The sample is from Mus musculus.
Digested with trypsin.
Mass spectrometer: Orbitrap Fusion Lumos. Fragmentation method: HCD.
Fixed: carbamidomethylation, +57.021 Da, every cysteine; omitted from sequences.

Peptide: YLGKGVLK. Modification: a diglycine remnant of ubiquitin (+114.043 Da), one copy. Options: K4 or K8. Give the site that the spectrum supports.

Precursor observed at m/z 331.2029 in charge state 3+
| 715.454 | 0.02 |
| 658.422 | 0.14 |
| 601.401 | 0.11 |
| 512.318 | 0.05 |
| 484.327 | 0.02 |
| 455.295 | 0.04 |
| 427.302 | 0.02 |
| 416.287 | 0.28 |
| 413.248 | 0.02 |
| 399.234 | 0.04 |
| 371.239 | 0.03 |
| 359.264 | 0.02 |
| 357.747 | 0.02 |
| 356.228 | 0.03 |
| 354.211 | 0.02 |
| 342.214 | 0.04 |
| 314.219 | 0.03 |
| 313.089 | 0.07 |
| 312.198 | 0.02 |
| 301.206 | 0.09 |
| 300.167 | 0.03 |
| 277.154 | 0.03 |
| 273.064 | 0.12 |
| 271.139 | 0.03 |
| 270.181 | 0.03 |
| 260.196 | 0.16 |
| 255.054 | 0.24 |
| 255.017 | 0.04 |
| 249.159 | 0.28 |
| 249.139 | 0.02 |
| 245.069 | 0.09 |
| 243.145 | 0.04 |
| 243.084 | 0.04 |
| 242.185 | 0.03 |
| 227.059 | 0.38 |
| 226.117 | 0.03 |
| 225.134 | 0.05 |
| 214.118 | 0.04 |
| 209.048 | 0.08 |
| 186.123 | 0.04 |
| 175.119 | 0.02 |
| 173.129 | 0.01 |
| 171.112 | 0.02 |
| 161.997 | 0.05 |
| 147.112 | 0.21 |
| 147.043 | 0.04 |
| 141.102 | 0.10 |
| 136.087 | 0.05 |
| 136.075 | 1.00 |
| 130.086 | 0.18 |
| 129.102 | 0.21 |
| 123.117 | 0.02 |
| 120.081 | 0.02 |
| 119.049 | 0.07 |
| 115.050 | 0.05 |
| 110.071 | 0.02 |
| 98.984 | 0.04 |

The peptide is YLGK[GG]GVLK; the site is K4. A fit to y1 at 147.112, y2 at 260.196 and y4 at 416.287 is obtained with K4 and not with K8.

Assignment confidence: 0.99
Identified fragments:
* 129.102 = y1-H2O
* 130.086 = y1-NH3
* 136.075 = imm Y
* 147.112 = y1
* 171.112 = internal LG
* 242.185 = y2-H2O
* 249.159 = a2
* 260.196 = y2
* 270.181 = internal GVL
* 277.154 = b2
* 300.167 = internal GK[GG]
* 359.264 = y3
* 399.234 = internal K[GG]GV
* 413.248 = internal LGK[GG]
* 416.287 = y4
* 512.318 = internal K[GG]GVL
* 658.422 = y5